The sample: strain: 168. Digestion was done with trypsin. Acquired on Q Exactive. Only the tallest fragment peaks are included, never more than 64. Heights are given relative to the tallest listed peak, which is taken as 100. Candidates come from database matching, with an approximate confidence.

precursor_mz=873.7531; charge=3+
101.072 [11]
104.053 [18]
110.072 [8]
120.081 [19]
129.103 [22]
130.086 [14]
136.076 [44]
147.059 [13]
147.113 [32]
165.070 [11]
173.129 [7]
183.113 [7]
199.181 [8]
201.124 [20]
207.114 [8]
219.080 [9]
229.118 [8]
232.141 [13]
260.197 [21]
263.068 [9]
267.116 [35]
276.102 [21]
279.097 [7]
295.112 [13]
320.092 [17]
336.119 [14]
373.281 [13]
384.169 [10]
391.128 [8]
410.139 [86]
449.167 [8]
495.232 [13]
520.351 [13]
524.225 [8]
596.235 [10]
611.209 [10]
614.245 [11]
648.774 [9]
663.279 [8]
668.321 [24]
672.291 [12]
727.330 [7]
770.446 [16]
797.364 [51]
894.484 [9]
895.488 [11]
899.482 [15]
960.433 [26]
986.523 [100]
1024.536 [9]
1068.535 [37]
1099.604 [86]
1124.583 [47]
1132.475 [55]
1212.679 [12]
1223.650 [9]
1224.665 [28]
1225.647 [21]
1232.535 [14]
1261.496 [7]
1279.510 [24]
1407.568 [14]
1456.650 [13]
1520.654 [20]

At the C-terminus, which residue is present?
Residue: lysine (K).

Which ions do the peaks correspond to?
Q immonium = 101.072, M immonium = 104.053, H immonium = 110.072, F immonium = 120.081, y1-H2O = 129.103, y1-NH3 = 130.086, Y immonium = 136.076, y1 = 147.113, IS-CO internal = 173.129, b2-CH4SO = 183.113, IS internal = 201.124, y2 = 260.197, DM(ox) internal = 263.068, M(ox)Q internal = 276.102, GDM(ox) internal = 320.092, YGD internal = 336.119, y3 = 373.281, b3 = 384.169, DM(ox)Q internal = 391.128, y4 = 520.351, b6 = 668.321, y6 = 770.446, b7 = 797.364, y7 = 899.482, b8 = 960.433, y8 = 986.523, y9 = 1099.604, b10 = 1132.475, y10 = 1212.679, b11-H2O = 1261.496, b11 = 1279.510, b12 = 1407.568, b13-CH4SO = 1456.650, b13 = 1520.654

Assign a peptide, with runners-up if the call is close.
M(ox)VHNGIEYGDM(ox)QLISESYFILK (prob. 0.98)

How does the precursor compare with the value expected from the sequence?
Since the calculated m/z is 873.7538, the error works out to -0.8 ppm.

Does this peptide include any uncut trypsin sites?
Zero.

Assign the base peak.
That peak, m/z 986.523, is y8: the last 8 residues (SESYFILK), charge 1+.

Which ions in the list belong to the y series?
y1, y2, y3, y4, y6, y7, y8, y9 and y10.